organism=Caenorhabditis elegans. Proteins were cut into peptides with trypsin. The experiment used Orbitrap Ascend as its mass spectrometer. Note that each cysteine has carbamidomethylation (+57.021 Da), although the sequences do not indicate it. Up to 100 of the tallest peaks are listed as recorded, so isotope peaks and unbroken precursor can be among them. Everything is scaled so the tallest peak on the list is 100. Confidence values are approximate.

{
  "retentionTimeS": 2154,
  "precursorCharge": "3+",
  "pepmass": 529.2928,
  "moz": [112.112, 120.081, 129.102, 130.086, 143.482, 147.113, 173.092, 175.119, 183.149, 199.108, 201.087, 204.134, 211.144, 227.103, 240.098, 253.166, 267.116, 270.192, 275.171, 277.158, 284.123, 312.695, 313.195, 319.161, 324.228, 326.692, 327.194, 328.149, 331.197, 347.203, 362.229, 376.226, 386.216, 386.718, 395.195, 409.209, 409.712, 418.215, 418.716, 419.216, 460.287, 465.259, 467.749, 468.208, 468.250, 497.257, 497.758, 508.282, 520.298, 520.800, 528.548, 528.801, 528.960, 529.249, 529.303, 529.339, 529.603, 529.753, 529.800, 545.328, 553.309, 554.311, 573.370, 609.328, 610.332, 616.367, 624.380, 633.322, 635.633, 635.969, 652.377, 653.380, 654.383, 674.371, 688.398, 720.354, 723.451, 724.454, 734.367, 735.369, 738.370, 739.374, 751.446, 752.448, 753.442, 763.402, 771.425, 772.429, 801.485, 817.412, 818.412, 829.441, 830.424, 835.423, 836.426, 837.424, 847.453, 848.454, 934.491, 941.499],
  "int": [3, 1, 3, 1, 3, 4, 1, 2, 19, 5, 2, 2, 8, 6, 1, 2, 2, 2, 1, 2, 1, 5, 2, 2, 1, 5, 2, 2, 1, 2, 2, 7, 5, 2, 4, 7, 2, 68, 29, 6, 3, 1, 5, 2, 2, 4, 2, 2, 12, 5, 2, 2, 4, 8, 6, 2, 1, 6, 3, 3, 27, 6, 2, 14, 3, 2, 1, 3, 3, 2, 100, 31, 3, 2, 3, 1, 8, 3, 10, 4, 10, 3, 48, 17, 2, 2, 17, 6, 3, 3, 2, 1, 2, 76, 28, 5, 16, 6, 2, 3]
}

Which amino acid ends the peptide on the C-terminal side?
Residue: lysine (K).

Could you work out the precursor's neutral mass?
The neutral mass is 1584.857 Da, from (m/z − 1.00728) × 3.

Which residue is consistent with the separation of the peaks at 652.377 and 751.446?
The step is 99.069; valine (V) has residue mass 99.068 and matches it.

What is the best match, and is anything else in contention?
IRPADVVPETIM(ox)TK, probability 99%

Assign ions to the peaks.
129.102	y1-H2O
130.086	y1-NH3
147.113	y1
175.119	b3-H2O++
199.108	internal PE-CO
227.103	internal PE
253.166	b2-NH3
270.192	b2
277.158	b5++
284.123	internal PAD
326.692	b6++
327.194	b6++ isotope
328.149	internal PET
331.197	y3-CH4SO
376.226	b7++
386.216	y7-CH4SO++
386.718	y7-CH4SO++ isotope
395.195	y3
409.209	y7-H2O++
409.712	y7-H2O++ isotope
418.215	y7++
418.716	y7++ isotope
419.216	y7++ 2nd isotope
467.749	y8++
468.250	y8++ isotope
508.282	y4
545.328	y5-CH4SO
553.309	b5
554.311	b5 isotope
609.328	y5
610.332	y5 isotope
624.380	a6
652.377	b6
653.380	b6 isotope
654.383	b6 2nd isotope
674.371	y6-CH4SO
720.354	y6-H2O
723.451	a7
724.454	a7 isotope
738.370	y6
739.374	y6 isotope
751.446	b7
752.448	b7 isotope
771.425	y7-CH4SO
772.429	y7-CH4SO isotope
817.412	y7-H2O
818.412	y7-H2O isotope
835.423	y7
836.426	y7 isotope
837.424	y7 2nd isotope
934.491	y8